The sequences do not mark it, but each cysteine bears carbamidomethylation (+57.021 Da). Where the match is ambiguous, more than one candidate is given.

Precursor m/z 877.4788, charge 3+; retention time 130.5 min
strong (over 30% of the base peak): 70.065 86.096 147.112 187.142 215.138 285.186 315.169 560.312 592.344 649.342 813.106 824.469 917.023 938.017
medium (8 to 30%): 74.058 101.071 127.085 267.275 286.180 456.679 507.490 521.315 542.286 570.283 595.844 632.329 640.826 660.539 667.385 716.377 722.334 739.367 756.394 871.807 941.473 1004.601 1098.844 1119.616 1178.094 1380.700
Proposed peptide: no peptide assigned

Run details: The specimen is from Morus alba. Protease: trypsin. The fragmentation method was CID, and the measurements were made on 6550 iFunnel Q-TOF LC/MS.